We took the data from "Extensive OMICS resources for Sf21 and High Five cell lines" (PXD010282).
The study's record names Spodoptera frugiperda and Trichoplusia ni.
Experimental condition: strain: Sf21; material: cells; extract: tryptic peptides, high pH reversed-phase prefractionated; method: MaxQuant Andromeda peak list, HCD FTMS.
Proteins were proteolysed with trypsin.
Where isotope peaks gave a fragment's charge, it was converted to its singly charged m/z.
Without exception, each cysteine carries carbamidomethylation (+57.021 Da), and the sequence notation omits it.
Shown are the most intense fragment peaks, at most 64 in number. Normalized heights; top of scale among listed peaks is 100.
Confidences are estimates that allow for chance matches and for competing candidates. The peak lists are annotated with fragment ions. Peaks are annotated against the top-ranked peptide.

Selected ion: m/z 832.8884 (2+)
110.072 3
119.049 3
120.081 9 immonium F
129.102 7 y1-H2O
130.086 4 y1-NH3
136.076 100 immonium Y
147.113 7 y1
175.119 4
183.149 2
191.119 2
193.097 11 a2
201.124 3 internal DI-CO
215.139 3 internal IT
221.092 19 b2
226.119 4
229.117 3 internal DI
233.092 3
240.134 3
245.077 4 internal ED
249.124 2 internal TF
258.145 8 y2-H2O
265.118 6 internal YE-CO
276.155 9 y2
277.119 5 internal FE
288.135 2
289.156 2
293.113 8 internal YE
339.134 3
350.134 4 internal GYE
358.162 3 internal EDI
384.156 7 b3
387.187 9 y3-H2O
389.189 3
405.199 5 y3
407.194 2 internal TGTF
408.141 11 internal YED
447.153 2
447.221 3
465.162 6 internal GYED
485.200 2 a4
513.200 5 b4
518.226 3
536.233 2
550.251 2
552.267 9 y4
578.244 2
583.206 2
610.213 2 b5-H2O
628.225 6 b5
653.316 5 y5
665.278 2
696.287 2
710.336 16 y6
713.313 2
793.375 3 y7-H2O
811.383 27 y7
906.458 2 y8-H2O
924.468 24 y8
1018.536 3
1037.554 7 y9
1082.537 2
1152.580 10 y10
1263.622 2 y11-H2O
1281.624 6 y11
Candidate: YGYEDIITGTFEEK (almost certain)
PTMs: none
Elemental formula: C76H109N15O27
Monoisotopic mass: 1663.7617 Da
Intensity explained: 86%
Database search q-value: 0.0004
Neutral mass: 1663.762 Da